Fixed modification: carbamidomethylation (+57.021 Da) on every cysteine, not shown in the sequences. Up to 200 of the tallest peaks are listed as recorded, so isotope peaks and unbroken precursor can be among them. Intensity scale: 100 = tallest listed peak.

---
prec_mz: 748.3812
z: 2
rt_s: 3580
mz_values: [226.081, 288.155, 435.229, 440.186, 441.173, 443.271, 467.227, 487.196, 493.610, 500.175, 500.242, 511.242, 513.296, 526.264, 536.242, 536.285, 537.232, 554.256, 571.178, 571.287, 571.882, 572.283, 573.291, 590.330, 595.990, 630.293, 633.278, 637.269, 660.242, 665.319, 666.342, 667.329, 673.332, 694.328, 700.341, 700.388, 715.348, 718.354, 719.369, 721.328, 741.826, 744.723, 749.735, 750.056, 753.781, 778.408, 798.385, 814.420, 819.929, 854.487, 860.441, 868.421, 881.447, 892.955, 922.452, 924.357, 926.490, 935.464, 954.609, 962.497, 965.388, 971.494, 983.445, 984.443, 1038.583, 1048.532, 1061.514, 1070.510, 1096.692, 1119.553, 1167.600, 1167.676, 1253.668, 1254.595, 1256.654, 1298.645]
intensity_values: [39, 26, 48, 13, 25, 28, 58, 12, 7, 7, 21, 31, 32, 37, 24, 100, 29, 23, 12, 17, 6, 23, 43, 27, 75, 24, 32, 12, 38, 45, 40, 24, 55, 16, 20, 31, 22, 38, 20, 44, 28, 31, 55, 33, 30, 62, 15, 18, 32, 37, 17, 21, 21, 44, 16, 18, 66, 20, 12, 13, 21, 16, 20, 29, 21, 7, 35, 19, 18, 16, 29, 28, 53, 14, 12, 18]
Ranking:
* NQSQLFIETPYR: 0.50
* NQSQIFIETPYR: 0.50
Measured neutral mass: 1494.748 Da
Ions assigned (first sequence): y4 536.285, y6 778.408, y10 1253.668, y3 435.229, y5 665.319, b2-NH3 226.081, b6 718.354, b9 1061.514, b4-NH3 441.173, b5-NH3 554.256, y8 1038.583, b6-H2O 700.341, b7-NH3 814.420, b5 571.287, b4-H2O 440.186

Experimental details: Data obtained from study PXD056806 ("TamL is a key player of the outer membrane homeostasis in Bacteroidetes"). Sample from Flavobacterium johnsoniae. Sample conditions: medium: CYE medium. Digestion protease: trypsin. Source instrument: timsTOF Pro.